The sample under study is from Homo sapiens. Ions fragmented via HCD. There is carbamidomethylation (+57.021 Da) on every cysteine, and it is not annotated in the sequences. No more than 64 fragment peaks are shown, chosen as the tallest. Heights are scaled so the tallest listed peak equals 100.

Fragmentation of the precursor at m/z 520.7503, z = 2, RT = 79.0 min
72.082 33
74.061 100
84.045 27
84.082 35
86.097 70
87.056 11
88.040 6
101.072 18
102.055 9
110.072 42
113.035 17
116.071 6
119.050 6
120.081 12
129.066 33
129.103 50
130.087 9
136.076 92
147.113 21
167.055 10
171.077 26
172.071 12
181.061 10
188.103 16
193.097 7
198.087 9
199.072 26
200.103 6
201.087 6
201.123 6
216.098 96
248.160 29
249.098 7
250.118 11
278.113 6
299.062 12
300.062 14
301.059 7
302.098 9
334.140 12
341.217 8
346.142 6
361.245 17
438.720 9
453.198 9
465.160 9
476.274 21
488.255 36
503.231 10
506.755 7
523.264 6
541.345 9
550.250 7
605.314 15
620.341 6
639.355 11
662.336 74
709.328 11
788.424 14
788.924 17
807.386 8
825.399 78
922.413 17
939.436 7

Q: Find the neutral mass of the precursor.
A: Computed: 1039.486 Da. Method: (m/z − 1.00728) × 2.

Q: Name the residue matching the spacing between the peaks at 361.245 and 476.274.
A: The difference is 115.029, which corresponds to aspartate (D), residue mass 115.027.

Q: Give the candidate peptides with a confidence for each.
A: TNYGEDLTK (99%)

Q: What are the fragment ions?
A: 74.061 a1, 84.045 imm. E-H2O, 84.082 imm. K-NH3, 86.097 imm. L/I, 87.056 imm. N, 88.040 imm. D, 102.055 imm. E, 129.103 y1-H2O, 130.087 y1-NH3, 136.076 imm. Y, 147.113 y1, 188.103 a2, 198.087 b2-H2O, 199.072 b2-NH3, 216.098 b2, 248.160 y2, 250.118 internal NY-CO, 278.113 internal NY, 302.098 internal GED, 361.245 y3, 465.160 internal YGED, 476.274 y4, 605.314 y5, 662.336 y6, 807.386 y7-H2O, 825.399 y7, 922.413 y8-NH3, 939.436 y8

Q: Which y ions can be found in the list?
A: y1, y2, y3, y4, y5, y6, y7 and y8.